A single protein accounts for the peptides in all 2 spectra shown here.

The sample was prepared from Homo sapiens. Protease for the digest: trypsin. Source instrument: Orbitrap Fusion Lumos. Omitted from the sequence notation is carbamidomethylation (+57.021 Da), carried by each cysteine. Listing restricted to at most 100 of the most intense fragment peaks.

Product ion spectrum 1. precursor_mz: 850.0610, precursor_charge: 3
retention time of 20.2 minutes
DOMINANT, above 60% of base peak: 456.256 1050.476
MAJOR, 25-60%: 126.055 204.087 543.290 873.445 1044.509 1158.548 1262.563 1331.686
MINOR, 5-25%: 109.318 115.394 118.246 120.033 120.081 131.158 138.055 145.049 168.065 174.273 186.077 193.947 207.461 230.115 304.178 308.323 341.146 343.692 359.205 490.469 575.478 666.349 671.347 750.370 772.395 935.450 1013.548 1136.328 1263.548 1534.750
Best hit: FRFQGNANDPDQNGNTTQSPPSR
Confidence: 90%
Also possible: none
Matched peaks: y3 = 359.205 | y4 = 456.256 | y5 = 543.290 | y6 = 671.347 | y7 = 772.395 | y8 = 873.445 | y10 = 1044.509 | y11 = 1158.548 | b2 = 304.178 | b6 = 750.370 | b8 = 935.450 | b9 = 1050.476 | b11 = 1262.563 | internal-TQ = 230.115 | internal-PDQ = 341.146 | F immonium = 120.081

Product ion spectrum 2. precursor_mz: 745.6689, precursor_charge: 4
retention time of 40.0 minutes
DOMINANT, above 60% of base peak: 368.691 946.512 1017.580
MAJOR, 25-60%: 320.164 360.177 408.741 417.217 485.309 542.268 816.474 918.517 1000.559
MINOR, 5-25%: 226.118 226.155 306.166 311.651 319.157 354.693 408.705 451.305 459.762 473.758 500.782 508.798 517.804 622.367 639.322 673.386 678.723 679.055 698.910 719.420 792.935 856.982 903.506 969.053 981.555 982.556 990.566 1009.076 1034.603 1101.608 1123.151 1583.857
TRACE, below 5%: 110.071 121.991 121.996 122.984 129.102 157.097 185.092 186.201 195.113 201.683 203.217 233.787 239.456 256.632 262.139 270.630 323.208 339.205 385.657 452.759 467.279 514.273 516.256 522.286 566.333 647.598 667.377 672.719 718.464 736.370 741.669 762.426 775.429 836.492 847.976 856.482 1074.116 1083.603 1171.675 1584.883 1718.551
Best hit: VDRGNPPPIPPKKPGLSQTPSPPHPQLK
Confidence: 99%
Also possible: none
Matched peaks: y4 = 485.309 | y5 = 622.367 | y6 = 719.420 | y7 = 816.474 | y7 2+ = 408.741 | y8 = 903.506 | y9 = 1000.559 | y9 2+ = 500.782 | y10 = 1101.608 | y15 = 1583.857 | y16 2+ = 856.482 | y18 2+ = 969.053 | y19 2+ = 1017.580 | y19 3+ = 678.723 | y20 2+ = 1074.116 | b5 = 542.268 | b6 = 639.322 | b6 2+ = 320.164 | b7 = 736.370 | b7 2+ = 368.691 | b8 2+ = 417.217 | b9 = 946.512 | b9 2+ = 473.758 | b10 2+ = 522.286 | b13 2+ = 698.910 | b19 2+ = 990.566 | y1-H2O = 129.102 | y9-H2O = 982.556 | y10-H2O = 1083.603 | y19-NH3 2+ = 1009.076 | b6-NH3 2+ = 311.651 | b7-NH3 2+ = 360.177 | b8-NH3 2+ = 408.705 | b19-H2O 2+ = 981.555 | a5 = 514.273 | a9 = 918.517 | internal-PS-CO = 157.097 | internal-PS = 185.092 | internal-PP = 195.113 | internal-PQ = 226.118 | internal-PK = 226.155 | internal-PPK = 323.208 | internal-PQL = 339.205 | internal-PPKK = 451.305 | internal-PSPPH = 516.256 | H immonium = 110.071 | y19 3+ isotope = 679.055 | y16 2+ isotope = 856.982

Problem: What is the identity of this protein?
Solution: Cortactin-binding protein 2 (CTTNBP2, Q8WZ74).